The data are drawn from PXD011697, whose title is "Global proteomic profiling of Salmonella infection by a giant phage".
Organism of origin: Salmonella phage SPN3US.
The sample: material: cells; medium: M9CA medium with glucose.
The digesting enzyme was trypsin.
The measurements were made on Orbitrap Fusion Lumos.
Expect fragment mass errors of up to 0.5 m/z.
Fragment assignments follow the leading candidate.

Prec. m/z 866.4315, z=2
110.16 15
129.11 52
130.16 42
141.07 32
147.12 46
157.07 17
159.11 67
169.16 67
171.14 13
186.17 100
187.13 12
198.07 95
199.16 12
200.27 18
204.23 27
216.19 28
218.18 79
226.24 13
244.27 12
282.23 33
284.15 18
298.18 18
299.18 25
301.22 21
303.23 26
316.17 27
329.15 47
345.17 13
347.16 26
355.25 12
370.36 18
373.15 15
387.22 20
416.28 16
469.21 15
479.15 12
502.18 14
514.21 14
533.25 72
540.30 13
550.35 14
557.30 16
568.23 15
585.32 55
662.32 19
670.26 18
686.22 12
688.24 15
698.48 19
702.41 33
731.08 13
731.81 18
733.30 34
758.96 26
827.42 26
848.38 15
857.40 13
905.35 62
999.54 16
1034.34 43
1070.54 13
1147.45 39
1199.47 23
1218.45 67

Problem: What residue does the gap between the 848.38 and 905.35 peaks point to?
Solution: The gap equals 56.97 and corresponds to glycine (G), which has a residue mass of 57.02.

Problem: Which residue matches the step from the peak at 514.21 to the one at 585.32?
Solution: The gap amounts to 71.11; the matching residue is alanine (A) at residue mass 71.04.

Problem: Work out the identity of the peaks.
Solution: [(147.12, "y1"), (218.18, "y2"), (347.16, "y3"), (533.25, "y4"), (662.32, "y5"), (733.30, "y6"), (848.38, "y7"), (905.35, "y8"), (1034.34, "y9"), (1147.45, "y10"), (1218.45, "y11"), (702.41, "y12^2+"), (758.96, "y13^2+"), (216.19, "b3"), (329.15, "b4"), (514.21, "b5"), (585.32, "b6"), (698.48, "b7"), (827.42, "b8"), (999.54, "b10"), (1070.54, "b11"), (1199.47, "b12"), (129.11, "y1-H2O"), (198.07, "b3-H2O"), (568.23, "b6-NH3"), (301.22, "a4"), (557.30, "a6"), (857.40, "parent-H2O^2+"), (159.11, "imm. W")]

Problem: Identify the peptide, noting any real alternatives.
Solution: GSALK[+57.0215]ALEGDAEWEAK (fairly high)

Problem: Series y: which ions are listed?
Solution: y1, y2, y3, y4, y5, y6, y7, y8, y9, y10, y11, y12 and y13.